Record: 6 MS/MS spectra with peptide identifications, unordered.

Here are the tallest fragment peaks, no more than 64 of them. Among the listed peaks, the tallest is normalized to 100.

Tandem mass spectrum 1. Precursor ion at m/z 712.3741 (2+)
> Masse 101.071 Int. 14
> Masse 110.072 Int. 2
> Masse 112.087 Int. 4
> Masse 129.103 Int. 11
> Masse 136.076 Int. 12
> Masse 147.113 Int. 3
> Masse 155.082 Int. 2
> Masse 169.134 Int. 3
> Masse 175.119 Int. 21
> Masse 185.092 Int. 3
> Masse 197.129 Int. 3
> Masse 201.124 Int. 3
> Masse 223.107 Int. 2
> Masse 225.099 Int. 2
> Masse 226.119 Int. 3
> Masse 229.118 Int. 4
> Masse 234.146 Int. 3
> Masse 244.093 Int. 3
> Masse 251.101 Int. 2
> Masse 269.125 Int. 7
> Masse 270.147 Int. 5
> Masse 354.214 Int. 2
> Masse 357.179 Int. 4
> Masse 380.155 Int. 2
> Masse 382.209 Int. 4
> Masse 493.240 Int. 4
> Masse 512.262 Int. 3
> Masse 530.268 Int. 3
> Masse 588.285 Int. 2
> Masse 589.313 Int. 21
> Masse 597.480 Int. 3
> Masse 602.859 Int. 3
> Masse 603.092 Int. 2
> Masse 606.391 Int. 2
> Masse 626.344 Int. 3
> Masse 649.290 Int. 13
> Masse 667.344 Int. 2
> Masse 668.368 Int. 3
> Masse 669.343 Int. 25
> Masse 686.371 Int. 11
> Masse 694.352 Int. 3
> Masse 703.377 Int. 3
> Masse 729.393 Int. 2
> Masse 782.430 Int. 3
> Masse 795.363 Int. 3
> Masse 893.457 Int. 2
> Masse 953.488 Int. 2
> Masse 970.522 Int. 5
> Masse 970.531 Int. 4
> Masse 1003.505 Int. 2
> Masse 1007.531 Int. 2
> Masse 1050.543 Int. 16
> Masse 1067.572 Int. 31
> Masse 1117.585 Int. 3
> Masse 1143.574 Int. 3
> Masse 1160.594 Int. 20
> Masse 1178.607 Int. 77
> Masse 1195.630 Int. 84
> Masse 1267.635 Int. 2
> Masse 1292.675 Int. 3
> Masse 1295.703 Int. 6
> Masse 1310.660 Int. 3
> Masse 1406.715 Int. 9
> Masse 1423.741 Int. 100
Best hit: LDQPGNLPGSNRR
How sure: 0.99
Alternatives: nothing close
Backbone bonds with an ion: 7 of 12; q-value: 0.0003
Matched peaks: prec (1423.74) | y11 (1195.63) | y11-NH3 (1178.61) | y10 (1067.57) | y6-NH3 (669.34) | y1 (175.12) | y5 (589.31) | y10-NH3 (1050.54) | imm Q (101.07) | y6 (686.37) | int(PGN) (269.13) | y9 (970.52) | imm R-NH3 (112.09) | b5-H2O (493.24) | int(PGNL) (382.21) | b2 (229.12) | b3 (357.18) | a2 (201.12) | y12 (1310.66) | y6-H2O (668.37) | int(DQ) (244.09) | int(PGSNR) (512.26) | prec-H2O++ (703.38) | int(QP) (226.12) | y7-NH3 (782.43) | y9-NH3 (953.49) | int(PG) (155.08)

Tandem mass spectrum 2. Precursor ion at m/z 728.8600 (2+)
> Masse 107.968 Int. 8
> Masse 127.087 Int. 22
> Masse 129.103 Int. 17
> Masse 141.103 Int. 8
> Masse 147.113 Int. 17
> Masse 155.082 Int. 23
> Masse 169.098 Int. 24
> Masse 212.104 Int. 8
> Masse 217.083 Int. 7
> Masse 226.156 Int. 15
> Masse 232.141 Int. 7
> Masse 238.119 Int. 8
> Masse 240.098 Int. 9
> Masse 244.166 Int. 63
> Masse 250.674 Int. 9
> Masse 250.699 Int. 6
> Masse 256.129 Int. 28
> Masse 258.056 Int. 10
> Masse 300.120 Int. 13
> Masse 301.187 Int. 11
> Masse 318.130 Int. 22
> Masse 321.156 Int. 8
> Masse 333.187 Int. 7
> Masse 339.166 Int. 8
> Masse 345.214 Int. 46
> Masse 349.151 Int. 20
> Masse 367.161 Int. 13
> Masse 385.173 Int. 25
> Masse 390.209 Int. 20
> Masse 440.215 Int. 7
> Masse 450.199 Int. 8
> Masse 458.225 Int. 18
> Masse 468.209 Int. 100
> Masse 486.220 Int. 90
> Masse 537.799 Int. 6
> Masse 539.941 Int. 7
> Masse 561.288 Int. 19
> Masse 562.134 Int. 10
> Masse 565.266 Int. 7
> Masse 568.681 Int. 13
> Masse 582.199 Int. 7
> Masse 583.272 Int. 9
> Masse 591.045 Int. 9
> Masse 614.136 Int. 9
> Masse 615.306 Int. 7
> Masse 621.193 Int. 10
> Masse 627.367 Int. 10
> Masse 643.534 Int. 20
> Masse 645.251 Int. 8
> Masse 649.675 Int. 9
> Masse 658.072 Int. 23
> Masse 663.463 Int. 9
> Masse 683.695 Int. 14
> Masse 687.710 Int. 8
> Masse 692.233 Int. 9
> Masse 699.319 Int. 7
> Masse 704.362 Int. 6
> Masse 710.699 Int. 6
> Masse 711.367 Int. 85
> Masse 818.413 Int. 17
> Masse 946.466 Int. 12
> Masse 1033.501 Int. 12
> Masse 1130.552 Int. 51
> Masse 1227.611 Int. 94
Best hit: ATGPPSQNSNIGTGR
How sure: 0.99
Alternatives: nothing close
Backbone bonds with an ion: 9 of 14; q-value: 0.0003
Matched peaks: y12 (1227.61) | y11 (1130.55) | int(TGP) (256.13) | b2-H2O (155.08) | y4 (390.21) | y8 (818.41) | y10 (1033.50) | y9 (946.47) | int(GPPS) (339.17) | int(TGP-H2O) (238.12) | b3-H2O (212.10) | y3 (333.19) | y2 (232.14) | y7 (704.36)

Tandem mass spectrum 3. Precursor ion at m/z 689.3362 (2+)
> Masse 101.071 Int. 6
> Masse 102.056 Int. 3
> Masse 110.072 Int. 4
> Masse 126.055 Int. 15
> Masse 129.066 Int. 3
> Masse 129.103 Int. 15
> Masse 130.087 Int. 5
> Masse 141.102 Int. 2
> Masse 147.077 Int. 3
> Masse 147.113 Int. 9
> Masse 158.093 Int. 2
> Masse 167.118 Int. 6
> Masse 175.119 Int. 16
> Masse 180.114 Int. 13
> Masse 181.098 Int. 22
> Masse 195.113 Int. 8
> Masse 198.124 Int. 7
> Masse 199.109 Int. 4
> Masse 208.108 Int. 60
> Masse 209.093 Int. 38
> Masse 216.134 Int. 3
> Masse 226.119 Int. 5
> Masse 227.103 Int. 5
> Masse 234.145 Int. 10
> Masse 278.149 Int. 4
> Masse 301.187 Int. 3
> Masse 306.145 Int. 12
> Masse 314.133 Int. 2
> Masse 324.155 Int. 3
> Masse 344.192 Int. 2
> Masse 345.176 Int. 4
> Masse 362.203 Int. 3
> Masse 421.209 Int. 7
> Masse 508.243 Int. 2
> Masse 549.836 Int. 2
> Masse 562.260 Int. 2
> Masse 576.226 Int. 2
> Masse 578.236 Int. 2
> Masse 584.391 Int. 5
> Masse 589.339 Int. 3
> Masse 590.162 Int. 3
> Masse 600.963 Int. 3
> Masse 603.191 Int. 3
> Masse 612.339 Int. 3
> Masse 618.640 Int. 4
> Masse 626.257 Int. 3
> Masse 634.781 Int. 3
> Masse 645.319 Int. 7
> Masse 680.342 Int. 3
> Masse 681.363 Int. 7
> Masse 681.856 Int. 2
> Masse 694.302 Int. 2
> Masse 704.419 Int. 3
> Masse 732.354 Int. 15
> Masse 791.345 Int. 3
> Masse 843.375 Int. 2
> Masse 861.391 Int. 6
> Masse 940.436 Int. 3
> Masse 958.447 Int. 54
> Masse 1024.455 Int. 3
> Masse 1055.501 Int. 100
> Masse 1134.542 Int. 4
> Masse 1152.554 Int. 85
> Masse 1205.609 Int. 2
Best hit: QPPPPESGPEQSK
How sure: 0.99
Alternatives: nothing close
Backbone bonds with an ion: 9 of 12; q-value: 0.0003
Matched peaks: y10 (1055.50) | y11 (1152.55) | b2-H2O (208.11) | y9 (958.45) | b2-NH3 (209.09) | y1-H2O (129.10) | y7 (732.35) | b3-NH3 (306.15) | y2 (234.15) | y1 (147.11) | int(PP) (195.11) | a2 (198.12) | y6 (645.32) | int(PPPE) (421.21) | a1 (101.07) | int(PP-CO) (167.12) | y8 (861.39) | y1-NH3 (130.09) | b2 (226.12) | int(PE) (227.10) | int(PE-CO) (199.11) | y11-H2O (1134.54) | y3-NH3 (345.18) | imm E (102.06) | int(PPE) (324.16) | y3 (362.20) | y9-H2O (940.44) | y2-H2O (216.13) | int(PPPES) (508.24) | int(PES) (314.13) | y8-H2O (843.38) | y3-H2O (344.19)

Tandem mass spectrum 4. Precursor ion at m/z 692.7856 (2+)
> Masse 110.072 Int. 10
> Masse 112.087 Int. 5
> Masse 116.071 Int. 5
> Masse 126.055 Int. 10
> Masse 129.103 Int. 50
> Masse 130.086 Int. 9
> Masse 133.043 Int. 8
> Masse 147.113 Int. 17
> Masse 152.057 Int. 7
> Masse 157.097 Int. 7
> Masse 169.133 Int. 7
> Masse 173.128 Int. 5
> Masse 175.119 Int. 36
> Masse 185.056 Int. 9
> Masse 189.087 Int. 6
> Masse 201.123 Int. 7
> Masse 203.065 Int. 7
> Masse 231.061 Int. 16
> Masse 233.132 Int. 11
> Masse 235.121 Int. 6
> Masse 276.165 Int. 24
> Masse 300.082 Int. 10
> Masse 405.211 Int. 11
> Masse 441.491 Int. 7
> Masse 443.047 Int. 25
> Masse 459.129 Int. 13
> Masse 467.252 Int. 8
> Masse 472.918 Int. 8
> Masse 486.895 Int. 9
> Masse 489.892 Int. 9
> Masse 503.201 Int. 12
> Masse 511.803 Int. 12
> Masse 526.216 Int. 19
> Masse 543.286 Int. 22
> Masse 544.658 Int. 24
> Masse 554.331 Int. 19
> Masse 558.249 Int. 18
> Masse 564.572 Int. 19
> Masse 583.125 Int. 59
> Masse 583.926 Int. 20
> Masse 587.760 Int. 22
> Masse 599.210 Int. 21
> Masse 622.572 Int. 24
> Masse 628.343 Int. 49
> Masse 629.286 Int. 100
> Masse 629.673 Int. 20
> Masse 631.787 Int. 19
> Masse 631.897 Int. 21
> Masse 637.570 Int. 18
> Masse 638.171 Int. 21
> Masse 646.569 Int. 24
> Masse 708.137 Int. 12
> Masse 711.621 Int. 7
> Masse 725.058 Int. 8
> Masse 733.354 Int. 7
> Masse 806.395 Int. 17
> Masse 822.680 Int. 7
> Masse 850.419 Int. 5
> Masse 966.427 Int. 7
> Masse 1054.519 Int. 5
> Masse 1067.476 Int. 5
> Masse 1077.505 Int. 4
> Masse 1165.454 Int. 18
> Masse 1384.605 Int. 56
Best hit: DDSTC[+57.0215]NSTVETR
How sure: 0.90
Alternatives: nothing close
Backbone bonds with an ion: 7 of 11; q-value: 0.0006
Matched peaks: y1 (175.12) | y2 (276.17) | y7 (806.40) | b2 (231.06) | y3 (405.21) | b3-H2O (300.08) | imm C(cam) (133.04) | y8 (966.43) | a2 (203.07) | y9 (1067.48) | imm R-NH3 (112.09)

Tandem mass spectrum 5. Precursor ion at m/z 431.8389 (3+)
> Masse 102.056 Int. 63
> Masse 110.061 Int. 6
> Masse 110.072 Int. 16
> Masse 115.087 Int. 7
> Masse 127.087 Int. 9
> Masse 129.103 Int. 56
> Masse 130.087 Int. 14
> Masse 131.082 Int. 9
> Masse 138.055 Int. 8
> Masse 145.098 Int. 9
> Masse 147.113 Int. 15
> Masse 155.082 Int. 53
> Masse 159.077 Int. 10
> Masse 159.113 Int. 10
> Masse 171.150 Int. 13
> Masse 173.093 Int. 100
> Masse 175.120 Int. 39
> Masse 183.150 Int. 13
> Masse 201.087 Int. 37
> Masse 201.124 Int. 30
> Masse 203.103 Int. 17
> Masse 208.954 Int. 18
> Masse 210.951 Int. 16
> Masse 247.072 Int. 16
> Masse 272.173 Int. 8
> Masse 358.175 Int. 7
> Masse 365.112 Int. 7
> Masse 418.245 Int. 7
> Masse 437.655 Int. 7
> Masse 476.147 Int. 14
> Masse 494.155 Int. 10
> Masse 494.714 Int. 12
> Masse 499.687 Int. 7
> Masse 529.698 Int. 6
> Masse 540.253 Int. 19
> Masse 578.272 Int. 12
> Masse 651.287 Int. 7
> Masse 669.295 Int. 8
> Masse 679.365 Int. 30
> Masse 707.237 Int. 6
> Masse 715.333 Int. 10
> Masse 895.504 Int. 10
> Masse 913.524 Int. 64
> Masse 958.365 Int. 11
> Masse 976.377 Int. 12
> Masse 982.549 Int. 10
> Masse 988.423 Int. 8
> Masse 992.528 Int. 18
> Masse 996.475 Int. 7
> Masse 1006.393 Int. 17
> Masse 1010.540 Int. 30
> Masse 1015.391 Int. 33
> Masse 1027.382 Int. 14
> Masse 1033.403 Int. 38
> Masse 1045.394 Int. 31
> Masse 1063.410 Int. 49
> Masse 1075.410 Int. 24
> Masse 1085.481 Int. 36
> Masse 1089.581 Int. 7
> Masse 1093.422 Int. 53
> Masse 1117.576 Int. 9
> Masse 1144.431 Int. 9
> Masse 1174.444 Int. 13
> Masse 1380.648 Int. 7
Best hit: [+42.0106]-MGGC[+57.0215]MHSTQDK
How sure: 0.90
Alternatives: nothing close
Backbone bonds with an ion: 5 of 10; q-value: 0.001
Matched peaks: y1-H2O (129.10) | y9 (1063.41) | y9-H2O (1045.39) | y8 (1006.39) | imm H (110.07) | y1 (147.11) | y1-NH3 (130.09) | y5 (578.27) | y6 (715.33) | y6++ (358.18)

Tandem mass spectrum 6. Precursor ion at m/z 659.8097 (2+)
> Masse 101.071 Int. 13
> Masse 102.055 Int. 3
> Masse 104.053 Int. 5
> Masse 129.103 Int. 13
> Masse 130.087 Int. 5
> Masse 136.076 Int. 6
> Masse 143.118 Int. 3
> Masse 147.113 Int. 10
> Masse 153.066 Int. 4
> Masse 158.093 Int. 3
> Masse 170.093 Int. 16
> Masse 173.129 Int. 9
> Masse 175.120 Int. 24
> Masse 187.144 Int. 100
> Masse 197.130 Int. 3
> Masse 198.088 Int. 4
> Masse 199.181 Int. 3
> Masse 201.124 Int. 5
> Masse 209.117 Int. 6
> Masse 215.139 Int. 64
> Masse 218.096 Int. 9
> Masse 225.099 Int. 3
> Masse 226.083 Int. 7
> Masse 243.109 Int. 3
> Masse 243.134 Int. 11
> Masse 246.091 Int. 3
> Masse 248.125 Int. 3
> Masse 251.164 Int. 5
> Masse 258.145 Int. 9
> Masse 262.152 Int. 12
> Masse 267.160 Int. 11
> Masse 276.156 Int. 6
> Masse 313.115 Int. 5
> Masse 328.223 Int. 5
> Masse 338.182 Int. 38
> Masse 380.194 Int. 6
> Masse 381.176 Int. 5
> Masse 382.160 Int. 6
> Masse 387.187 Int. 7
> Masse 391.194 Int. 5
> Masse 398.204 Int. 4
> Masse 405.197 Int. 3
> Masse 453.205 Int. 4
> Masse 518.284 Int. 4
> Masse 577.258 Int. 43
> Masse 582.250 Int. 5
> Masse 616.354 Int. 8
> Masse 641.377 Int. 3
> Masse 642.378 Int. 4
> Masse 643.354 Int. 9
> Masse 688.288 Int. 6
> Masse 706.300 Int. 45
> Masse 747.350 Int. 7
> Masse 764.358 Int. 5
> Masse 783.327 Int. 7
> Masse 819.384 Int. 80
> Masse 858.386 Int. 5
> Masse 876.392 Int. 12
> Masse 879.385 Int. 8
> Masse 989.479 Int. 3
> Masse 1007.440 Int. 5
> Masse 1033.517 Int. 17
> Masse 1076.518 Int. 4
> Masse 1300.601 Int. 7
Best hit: QNSIENDIEEK
How sure: 0.90
Alternatives: nothing close
Backbone bonds with an ion: 8 of 10; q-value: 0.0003
Matched peaks: y1-H2O (129.10) | a1 (101.07) | y7 (876.39) | y1 (147.11) | y2-H2O (258.15) | y3-H2O (387.19) | y6 (747.35) | b2-NH3 (226.08) | b7-H2O (783.33) | y2 (276.16) | y1-NH3 (130.09) | b3-NH3 (313.12) | y7-H2O (858.39) | y9 (1076.52) | y4 (518.28) | y3 (405.20) | b2 (243.11) | imm E (102.06) | b2-H2O (225.10) | y8 (989.48)

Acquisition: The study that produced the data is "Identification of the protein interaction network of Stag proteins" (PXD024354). The sample was sourced from Homo sapiens. Proteins were proteolysed with trypsin. Recorded on Q Exactive. Fragment peaks have been charge-reduced to 1+ wherever their charge could be determined.